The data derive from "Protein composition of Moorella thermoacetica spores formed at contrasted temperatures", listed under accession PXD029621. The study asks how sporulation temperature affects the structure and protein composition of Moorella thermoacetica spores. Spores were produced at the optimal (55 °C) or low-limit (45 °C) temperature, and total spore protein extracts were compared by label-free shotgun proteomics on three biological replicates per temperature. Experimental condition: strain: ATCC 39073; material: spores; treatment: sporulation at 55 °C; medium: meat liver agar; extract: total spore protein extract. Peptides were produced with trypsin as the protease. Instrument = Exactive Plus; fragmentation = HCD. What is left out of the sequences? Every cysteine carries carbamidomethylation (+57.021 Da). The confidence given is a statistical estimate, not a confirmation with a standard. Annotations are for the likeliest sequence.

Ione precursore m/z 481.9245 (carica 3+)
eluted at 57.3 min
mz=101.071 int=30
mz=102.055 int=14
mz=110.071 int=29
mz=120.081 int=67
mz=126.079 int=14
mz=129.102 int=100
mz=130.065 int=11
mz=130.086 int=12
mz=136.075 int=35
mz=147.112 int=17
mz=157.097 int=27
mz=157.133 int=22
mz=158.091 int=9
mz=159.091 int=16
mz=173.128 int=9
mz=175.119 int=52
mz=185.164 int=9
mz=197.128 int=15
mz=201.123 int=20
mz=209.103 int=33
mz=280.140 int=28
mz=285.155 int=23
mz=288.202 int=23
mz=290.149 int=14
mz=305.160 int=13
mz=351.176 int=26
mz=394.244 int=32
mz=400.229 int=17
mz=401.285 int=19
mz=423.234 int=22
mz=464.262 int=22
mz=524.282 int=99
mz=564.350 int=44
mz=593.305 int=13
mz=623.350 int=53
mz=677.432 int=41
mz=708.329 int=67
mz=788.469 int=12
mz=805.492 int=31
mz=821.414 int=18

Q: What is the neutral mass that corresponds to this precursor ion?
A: It is 1442.752 Da, since (m/z − 1.00728) × 3 gives that value.

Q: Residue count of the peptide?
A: It has 13 residues.

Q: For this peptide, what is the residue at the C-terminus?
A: Arginine, symbol R.

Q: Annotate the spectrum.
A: [(102.055, "immonium E"), (110.071, "immonium H"), (120.081, "immonium F"), (158.091, "y1-17"), (173.128, "int(VT-28)"), (175.119, "y1"), (201.123, "int(VT)"), (209.103, "b2"), (280.140, "b3"), (305.160, "y2-17"), (351.176, "b4"), (423.234, "y3"), (464.262, "b5"), (524.282, "y4"), (593.305, "b6"), (623.350, "y5"), (708.329, "b7"), (821.414, "b8")]

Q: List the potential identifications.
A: AHAALEDIVTTFR
Posterior probability: 0.99
Likely interfering peptide: GVQLYLLR (2+), giving b2 157.097, b3 285.155, y2 288.202, y3 401.285, y4 564.350, y5 677.432, y6 805.492